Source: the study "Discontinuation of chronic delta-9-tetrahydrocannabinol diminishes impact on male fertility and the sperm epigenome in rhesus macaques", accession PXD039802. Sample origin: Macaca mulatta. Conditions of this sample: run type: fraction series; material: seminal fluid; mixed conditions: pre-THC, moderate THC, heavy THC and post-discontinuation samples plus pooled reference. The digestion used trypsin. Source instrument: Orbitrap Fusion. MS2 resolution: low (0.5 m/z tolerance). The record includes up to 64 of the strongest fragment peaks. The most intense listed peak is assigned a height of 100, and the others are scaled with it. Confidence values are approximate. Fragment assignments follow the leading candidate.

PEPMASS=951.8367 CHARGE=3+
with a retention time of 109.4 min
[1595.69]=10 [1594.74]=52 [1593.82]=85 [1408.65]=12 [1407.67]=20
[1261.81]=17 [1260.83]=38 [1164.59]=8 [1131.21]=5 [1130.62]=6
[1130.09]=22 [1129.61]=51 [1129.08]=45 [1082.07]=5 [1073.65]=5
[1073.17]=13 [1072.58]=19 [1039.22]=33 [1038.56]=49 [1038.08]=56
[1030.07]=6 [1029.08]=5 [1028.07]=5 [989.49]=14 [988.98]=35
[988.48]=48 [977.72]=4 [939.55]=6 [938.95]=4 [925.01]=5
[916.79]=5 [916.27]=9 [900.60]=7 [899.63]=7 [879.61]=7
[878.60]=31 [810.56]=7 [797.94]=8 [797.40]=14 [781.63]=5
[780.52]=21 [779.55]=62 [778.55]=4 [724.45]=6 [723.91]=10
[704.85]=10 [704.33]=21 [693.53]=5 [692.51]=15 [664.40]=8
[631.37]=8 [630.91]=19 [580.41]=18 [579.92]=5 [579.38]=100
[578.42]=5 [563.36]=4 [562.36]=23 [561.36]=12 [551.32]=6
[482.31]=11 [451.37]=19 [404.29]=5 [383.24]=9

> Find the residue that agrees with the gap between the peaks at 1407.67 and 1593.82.
The two peaks differ by 186.15; this matches tryptophan (W), residue mass 186.08.

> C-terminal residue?
Lysine, K.

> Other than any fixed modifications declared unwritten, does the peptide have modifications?
Yes, it has a TMTpro tag on the N-terminus and a TMTpro tag on K20.

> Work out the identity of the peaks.
ion	m/z
y1 +K[TMTpro]	451.37
y2 +Q	579.38
y3 +I	692.51
y4 +S	779.55
y5 +V	878.60
y6 +V	977.72
y8 +PW	1260.83
y9(2+) +W	723.91
b1 +[TMTpro]-V	404.29
b9	1164.59
b11 +NE	1407.67
b11(2+)	704.33
b12 +W	1593.82
b12(2+)	797.40
b14(2+) +PW	938.95
b15(2+) +V	988.48
b16(2+) +V	1038.08
y2-H2O	561.36
y2-NH3	562.36
b16-H2O(2+)	1029.08
b17-H2O(2+)	1072.58
b18-H2O(2+)	1129.08
y8(2+) or b10-H2O(2+)	630.91
y2-NH3 isotope	563.36
y3 isotope	693.53
y4 isotope	780.52
y5 isotope	879.61
y8 isotope	1261.81
b11 isotope	1408.65
b12 isotope	1594.74

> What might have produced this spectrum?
{"[TMTpro]-VVGGEDSTDNEWPWVVSIQK[TMTpro]": "secure"}

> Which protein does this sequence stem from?
Serine protease 22 (PRSS22, A0A1D5R5A4), residues 156 to 175 (not unique: other genes encoding it, 1).